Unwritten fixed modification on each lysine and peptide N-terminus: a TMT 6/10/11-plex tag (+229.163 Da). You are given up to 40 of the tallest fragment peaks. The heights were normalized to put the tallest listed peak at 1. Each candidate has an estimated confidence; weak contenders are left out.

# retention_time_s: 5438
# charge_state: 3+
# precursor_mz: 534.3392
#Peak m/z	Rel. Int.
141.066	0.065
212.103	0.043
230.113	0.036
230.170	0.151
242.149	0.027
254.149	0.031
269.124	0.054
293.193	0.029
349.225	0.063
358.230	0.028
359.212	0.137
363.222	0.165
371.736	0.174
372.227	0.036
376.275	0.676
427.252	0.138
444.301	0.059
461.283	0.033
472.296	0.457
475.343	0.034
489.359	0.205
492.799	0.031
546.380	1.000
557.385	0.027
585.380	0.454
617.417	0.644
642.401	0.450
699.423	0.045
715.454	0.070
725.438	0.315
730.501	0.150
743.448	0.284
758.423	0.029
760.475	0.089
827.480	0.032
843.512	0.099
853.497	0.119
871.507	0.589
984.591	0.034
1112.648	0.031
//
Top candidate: EILGTQLAGIK
Reliability: 99%
Mass error: -0.5 ppm
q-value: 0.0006
Protein: 2-amino-3-ketobutyrate coenzyme A ligase, mitochondrial (Gcat, Q9VTN9)
Protein's organism: Drosophila melanogaster
Measured neutral mass: 1599.996 Da
Labelled peaks: 212.103 (internal-TQ-H2O), 230.113 (internal-TQ), 230.170 (cleaved tag), 242.149 (internal-QL), 359.212 (b1), 376.275 (y1), 444.301 (a2), 472.296 (b2), 489.359 (y2), 546.380 (y3), 557.385 (a3), 585.380 (b3), 617.417 (y4), 642.401 (b4), 715.454 (a5), 725.438 (b5-H2O), 730.501 (y5), 743.448 (b5), 843.512 (a6), 853.497 (b6-H2O), 871.507 (b6), 984.591 (b7), 1112.648 (b9)

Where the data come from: Sample from Drosophila melanogaster. Sample details: run type: fraction series; strain: w1118; material: thorax (skeletal muscle), male; mixed conditions: age 1 week and 8 weeks; fraction: 3. Proteolysis was carried out with trypsin. The instrument in this experiment was Orbitrap Fusion; ions were fragmented by HCD.